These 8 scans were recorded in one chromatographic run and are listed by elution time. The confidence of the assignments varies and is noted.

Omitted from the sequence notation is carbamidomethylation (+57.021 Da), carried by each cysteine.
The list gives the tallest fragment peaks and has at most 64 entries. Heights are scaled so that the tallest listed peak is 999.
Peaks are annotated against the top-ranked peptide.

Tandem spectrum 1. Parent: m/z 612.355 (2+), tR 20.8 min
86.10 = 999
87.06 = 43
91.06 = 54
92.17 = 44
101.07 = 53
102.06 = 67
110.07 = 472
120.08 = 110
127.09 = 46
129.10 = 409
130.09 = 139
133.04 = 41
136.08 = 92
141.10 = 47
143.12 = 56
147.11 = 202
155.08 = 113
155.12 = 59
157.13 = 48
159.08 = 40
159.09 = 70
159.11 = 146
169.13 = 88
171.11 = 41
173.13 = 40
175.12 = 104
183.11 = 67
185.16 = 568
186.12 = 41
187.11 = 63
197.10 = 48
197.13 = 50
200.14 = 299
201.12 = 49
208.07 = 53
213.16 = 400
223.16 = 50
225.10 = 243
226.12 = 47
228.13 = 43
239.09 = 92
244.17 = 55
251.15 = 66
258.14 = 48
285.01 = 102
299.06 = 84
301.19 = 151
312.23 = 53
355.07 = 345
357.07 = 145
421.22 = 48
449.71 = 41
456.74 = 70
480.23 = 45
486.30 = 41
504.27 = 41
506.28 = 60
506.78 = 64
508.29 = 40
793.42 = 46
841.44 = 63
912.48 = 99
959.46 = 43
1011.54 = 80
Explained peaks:
| m/z | ion |
|---|---|
| 147.11 | y1 |
| 504.27 | y4 |
| 841.44 | y7 |
| 421.22 | y7++ |
| 912.48 | y8 |
| 456.74 | y8++ |
| 1011.54 | y9 |
| 506.28 | y9++ |
| 213.16 | b2 |
| 312.23 | b3 |
| 129.10 | y1-H2O |
| 130.09 | y1-NH3 |
| 258.14 | y2-H2O |
| 185.16 | a2 |
| 143.12 | VA-CO internal |
| 159.08 | AS internal |
| 171.11 | VA internal |
| 197.10 | SH-CO internal |
| 223.16 | HI-CO internal |
| 225.10 | SH internal |
| 251.15 | HI internal |
| 86.10 | immonium L/I |
| 102.06 | immonium E |
| 110.07 | immonium H |
| 506.78 | y9++ iso1 |
Proposed sequence: VIVASHIDLEK
Estimated confidence: confident
PTMs: none | Cleavages seen: 5 of 10

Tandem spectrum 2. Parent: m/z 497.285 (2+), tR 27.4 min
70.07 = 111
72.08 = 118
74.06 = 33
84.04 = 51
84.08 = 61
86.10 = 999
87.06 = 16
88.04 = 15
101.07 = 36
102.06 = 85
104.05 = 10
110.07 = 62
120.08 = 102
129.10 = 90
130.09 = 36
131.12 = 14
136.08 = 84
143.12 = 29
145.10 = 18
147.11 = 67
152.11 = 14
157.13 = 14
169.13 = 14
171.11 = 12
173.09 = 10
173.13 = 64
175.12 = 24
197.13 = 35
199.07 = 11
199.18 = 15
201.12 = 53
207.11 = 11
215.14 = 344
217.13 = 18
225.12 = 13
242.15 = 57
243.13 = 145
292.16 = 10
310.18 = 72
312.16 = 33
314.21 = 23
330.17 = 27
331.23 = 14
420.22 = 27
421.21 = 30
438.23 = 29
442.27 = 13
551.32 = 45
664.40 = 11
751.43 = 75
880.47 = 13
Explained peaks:
| m/z | ion |
|---|---|
| 147.11 | y1 |
| 310.18 | y2 |
| 438.23 | y3 |
| 551.32 | y4 |
| 664.40 | y5 |
| 751.43 | y6 |
| 880.47 | y7 |
| 243.13 | b2 |
| 330.17 | b3 |
| 129.10 | y1-H2O |
| 130.09 | y1-NH3 |
| 292.16 | y2-H2O |
| 420.22 | y3-H2O |
| 421.21 | y3-NH3 |
| 225.12 | b2-H2O |
| 312.16 | b3-H2O |
| 215.14 | a2 |
| 173.13 | SI-CO internal |
| 201.12 | SI internal |
| 242.15 | LQ internal |
| 314.21 | SIL internal |
| 442.27 | SILQ internal |
| 84.04 | immonium E-H2O |
| 84.08 | immonium K-NH3 |
| 86.10 | immonium L/I |
| 101.07 | immonium Q |
| 102.06 | immonium E |
| 136.08 | immonium Y |
Proposed sequence: LESILQYK
Estimated confidence: confident
PTMs: none | Cleavages seen: 7 of 7

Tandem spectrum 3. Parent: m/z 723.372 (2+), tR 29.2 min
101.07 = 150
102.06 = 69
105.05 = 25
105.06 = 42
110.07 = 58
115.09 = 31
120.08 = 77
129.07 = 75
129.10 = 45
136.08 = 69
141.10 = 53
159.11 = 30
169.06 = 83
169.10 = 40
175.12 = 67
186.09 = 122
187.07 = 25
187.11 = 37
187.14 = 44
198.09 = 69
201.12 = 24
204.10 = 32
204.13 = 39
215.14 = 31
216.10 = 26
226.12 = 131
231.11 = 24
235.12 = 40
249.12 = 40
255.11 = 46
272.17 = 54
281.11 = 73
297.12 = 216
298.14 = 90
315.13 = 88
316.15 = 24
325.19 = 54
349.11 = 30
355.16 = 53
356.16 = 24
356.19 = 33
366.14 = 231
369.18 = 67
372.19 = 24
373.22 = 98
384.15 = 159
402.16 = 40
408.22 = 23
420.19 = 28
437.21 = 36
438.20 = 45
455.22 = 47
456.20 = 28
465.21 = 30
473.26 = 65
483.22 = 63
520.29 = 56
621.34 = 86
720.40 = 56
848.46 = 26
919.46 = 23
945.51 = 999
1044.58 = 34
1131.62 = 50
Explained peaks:
| m/z | ion |
|---|---|
| 175.12 | y1 |
| 373.22 | y3 |
| 520.29 | y4 |
| 621.34 | y5 |
| 720.40 | y6 |
| 848.46 | y7 |
| 945.51 | y8 |
| 473.26 | y8++ |
| 1044.58 | y9 |
| 1131.62 | y10 |
| 187.07 | b2 |
| 315.13 | b3 |
| 402.16 | b4 |
| 356.19 | y3-NH3 |
| 169.06 | b2-H2O |
| 297.12 | b3-H2O |
| 384.15 | b4-H2O |
| 483.22 | b5-H2O |
| 102.06 | a1 |
| 159.11 | SV-CO internal |
| 169.10 | SV-H2O internal |
| 186.09 | GQ internal |
| 187.11 | SV internal |
| 198.09 | QS-H2O internal |
| 201.12 | VT internal |
| 216.10 | QS internal |
| 226.12 | PQ internal |
| 231.11 | TF-H2O internal |
| 249.12 | TF internal |
| 325.19 | VPQ internal |
| 372.19 | GQSV internal |
| 101.07 | immonium Q |
| 120.08 | immonium F |
Proposed sequence: EGQSVPQVTFPTR
Estimated confidence: confident
PTMs: none | Cleavages seen: 10 of 12

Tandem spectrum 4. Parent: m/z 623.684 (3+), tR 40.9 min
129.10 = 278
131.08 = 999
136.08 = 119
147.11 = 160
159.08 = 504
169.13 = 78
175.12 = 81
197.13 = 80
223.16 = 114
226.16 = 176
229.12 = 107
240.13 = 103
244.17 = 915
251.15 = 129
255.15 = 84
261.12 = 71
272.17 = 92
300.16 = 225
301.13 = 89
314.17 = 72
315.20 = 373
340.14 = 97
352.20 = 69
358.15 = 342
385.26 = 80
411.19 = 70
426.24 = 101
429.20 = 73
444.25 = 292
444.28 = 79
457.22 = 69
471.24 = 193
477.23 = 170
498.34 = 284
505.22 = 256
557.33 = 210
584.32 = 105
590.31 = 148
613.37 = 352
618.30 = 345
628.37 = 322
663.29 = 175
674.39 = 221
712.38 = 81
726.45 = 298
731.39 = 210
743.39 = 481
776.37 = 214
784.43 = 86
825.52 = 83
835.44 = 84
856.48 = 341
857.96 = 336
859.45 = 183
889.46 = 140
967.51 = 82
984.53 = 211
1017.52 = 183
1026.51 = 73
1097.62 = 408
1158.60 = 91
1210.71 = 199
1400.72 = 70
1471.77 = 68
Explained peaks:
| m/z | ion |
|---|---|
| 175.12 | y1 |
| 272.17 | y2 |
| 385.26 | y3 |
| 498.34 | y4 |
| 613.37 | y5 |
| 726.45 | y6 |
| 825.52 | y7 |
| 255.15 | y2-NH3 |
| 240.13 | b2-H2O |
| 457.22 | b8-H2O++ |
| 1026.51 | b9-H2O |
Proposed sequence: EKDSIKDDIVIDLLPR
Estimated confidence: fairly confident
PTMs: none | Cleavages seen: 7 of 15

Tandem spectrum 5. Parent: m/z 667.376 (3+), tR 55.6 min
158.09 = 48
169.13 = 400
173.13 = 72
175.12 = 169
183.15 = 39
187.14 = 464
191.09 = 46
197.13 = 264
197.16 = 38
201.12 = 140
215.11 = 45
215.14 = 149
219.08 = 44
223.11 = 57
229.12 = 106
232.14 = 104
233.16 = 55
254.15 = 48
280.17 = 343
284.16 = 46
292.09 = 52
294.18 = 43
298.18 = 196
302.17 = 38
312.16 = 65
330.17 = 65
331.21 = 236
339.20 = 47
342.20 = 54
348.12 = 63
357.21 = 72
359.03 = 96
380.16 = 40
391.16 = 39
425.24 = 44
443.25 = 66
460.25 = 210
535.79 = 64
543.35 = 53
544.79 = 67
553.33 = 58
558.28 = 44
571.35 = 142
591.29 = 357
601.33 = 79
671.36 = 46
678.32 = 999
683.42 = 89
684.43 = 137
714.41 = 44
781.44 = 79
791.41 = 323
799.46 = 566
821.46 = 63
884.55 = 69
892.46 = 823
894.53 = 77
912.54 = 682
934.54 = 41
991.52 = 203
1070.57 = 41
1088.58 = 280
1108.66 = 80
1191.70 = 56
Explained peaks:
| m/z | ion |
|---|---|
| 175.12 | y1 |
| 232.14 | y2 |
| 331.21 | y3 |
| 460.25 | y4 |
| 591.29 | y5 |
| 678.32 | y6 |
| 791.41 | y7 |
| 892.46 | y8 |
| 991.52 | y9 |
| 1088.58 | y10 |
| 544.79 | y10++ |
| 601.33 | y11++ |
| 357.21 | b3 |
| 571.35 | b5 |
| 684.43 | b6 |
| 799.46 | b7 |
| 912.54 | b8 |
| 1108.66 | b10 |
| 158.09 | y1-NH3 |
| 215.11 | y2-NH3 |
| 1070.57 | y10-H2O |
| 535.79 | y10-H2O++ |
| 339.20 | b3-H2O |
| 553.33 | b5-H2O |
| 781.44 | b7-H2O |
| 894.53 | b8-H2O |
| 1191.70 | b11-H2O |
| 543.35 | a5 |
| 884.55 | a8 |
| 169.13 | PV-CO internal |
| 173.13 | VT-CO internal |
| 187.14 | TI-CO internal |
| 191.09 | SM-CO internal |
| 197.13 | PV internal |
| 201.12 | VT internal |
| 215.14 | TI internal |
| 219.08 | SM internal |
| 229.12 | LD internal |
| 280.17 | PVT-H2O internal |
| 284.16 | TIS-H2O internal |
| 298.18 | PVT internal |
| 302.17 | TIS internal |
| 312.16 | LDT-H2O internal |
| 330.17 | LDT internal |
| 342.20 | ILD internal |
| 348.12 | SME internal |
| 425.24 | DIPV internal |
| 443.25 | LDTI internal |
Proposed sequence: KLDTILDIPVTISMEVGR
Estimated confidence: confident
PTMs: none | Cleavages seen: 14 of 17

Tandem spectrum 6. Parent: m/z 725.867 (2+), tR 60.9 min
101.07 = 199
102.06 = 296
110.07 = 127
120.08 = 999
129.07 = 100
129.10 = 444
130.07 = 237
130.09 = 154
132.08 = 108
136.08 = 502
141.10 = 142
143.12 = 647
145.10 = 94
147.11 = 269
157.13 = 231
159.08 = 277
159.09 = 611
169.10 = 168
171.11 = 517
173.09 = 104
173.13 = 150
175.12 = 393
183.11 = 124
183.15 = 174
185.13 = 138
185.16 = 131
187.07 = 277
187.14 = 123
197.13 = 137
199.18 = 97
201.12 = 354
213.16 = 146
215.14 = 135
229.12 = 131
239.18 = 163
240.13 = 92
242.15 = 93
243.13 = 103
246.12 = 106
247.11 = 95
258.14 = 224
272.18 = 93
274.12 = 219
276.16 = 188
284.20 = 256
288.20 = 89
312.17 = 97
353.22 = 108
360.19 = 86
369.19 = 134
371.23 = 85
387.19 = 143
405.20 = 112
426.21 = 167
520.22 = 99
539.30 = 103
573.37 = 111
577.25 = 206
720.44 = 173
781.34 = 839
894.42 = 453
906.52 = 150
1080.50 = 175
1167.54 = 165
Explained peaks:
| m/z | ion |
|---|---|
| 147.11 | y1 |
| 276.16 | y2 |
| 405.20 | y3 |
| 520.22 | y4 |
| 577.25 | y5 |
| 781.34 | y7 |
| 894.42 | y8 |
| 1080.50 | y9 |
| 1167.54 | y10 |
| 171.11 | b2 |
| 284.20 | b3 |
| 371.23 | b4 |
| 129.10 | y1-H2O |
| 130.09 | y1-NH3 |
| 258.14 | y2-H2O |
| 387.19 | y3-H2O |
| 353.22 | b4-H2O |
| 539.30 | b5-H2O |
| 143.12 | a2 |
| 173.13 | LS-CO internal |
| 183.11 | LS-H2O internal |
| 201.12 | LS internal |
| 246.12 | SW-CO internal |
| 274.12 | SW internal |
| 102.06 | immonium E |
| 120.08 | immonium F |
| 159.09 | immonium W |
Proposed sequence: GLLSWLGFGDEEK
Estimated confidence: confident
PTMs: none | Cleavages seen: 10 of 12

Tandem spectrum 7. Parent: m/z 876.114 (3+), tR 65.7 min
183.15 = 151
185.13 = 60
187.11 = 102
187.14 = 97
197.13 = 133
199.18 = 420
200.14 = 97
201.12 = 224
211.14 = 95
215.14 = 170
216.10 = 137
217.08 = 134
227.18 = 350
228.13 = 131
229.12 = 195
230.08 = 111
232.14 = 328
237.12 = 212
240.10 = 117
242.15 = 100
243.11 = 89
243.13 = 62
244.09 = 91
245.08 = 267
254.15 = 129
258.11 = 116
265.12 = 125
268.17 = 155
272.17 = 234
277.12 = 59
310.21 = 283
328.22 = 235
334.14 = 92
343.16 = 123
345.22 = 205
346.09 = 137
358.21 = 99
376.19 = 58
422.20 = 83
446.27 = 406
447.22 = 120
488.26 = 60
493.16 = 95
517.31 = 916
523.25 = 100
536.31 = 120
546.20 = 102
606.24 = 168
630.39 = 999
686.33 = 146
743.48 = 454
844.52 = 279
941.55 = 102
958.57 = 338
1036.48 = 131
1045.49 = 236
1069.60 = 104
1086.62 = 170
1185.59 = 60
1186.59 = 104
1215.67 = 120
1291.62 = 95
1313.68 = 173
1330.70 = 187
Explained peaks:
| m/z | ion |
|---|---|
| 232.14 | y2 |
| 345.22 | y3 |
| 446.27 | y4 |
| 517.31 | y5 |
| 630.39 | y6 |
| 743.48 | y7 |
| 844.52 | y8 |
| 958.57 | y9 |
| 1086.62 | y10 |
| 1215.67 | y11 |
| 1330.70 | y12 |
| 227.18 | b2 |
| 328.22 | b3 |
| 1036.48 | b9 |
| 1069.60 | y10-NH3 |
| 1313.68 | y12-NH3 |
| 310.21 | b3-H2O |
| 199.18 | a2 |
| 185.13 | IA internal |
| 187.14 | LT-CO internal |
| 197.13 | LT-H2O internal |
| 201.12 | SL internal |
| 215.14 | LT internal |
| 216.10 | NT internal |
| 217.08 | DE-CO internal |
| 229.12 | LD internal |
| 237.12 | TY-CO internal |
| 240.10 | EQ-H2O internal |
| 243.11 | QN internal |
| 245.08 | DE internal |
| 258.11 | EQ internal |
| 265.12 | TY internal |
| 346.09 | DDD internal |
| 376.19 | DFI internal |
| 493.16 | DDDF internal |
Proposed sequence: ILTYSLDDDFIDEQNTLIATLGR
Estimated confidence: confident
PTMs: none | Cleavages seen: 14 of 22

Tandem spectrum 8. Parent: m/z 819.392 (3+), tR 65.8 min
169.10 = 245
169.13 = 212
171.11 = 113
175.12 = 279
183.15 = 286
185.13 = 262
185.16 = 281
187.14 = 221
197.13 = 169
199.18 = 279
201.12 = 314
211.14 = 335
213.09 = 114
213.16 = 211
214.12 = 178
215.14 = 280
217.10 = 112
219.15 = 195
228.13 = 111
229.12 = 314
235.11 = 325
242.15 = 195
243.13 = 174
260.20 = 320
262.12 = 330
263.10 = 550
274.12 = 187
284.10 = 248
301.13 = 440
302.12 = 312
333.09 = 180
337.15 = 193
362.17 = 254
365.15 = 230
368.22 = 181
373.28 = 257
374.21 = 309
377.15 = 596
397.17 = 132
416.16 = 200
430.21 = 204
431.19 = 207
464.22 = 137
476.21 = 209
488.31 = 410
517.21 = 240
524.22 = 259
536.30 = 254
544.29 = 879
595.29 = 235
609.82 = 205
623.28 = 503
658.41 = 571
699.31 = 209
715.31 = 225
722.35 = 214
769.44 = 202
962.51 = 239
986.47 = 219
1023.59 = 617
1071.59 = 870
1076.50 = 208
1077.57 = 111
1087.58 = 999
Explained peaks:
| m/z | ion |
|---|---|
| 260.20 | y2 |
| 373.28 | y3 |
| 187.14 | y3++ |
| 488.31 | y4 |
| 658.41 | y6 |
| 1087.58 | y10 |
| 544.29 | y10++ |
| 609.82 | y11++ |
| 262.12 | b3 |
| 377.15 | b4 |
| 524.22 | b5 |
| 623.28 | b6 |
| 722.35 | b7 |
| 769.44 | y7-NH3 |
| 1023.59 | y10-CH4SO |
| 595.29 | a6 |
| 302.12 | PGM[Oxidation] internal |
| 362.17 | DFV internal |
| 416.16 | DWN internal |
| 517.21 | TDWN internal |
Proposed sequence: GGFDFVVTDWNMPGM[Oxidation]QGIDLLK
Estimated confidence: leaning
Close rivals: GGFDFVVTDWNM[Oxidation]PGMQGIDLLK [doubtful]
Same sequence; the site is what is uncertain.

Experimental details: Species: Aliivibrio salmonicida LFI1238. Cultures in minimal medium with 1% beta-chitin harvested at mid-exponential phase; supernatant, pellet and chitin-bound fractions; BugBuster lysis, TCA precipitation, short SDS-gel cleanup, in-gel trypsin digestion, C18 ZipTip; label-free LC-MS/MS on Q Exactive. Sample details: strain: LFI1238; medium: minimal medium with 1% beta-chitin as sole carbon source; time: mid-exponential phase. Peptides were produced with trypsin as the protease. The instrument was Q Exactive, and the fragmentation method was HCD.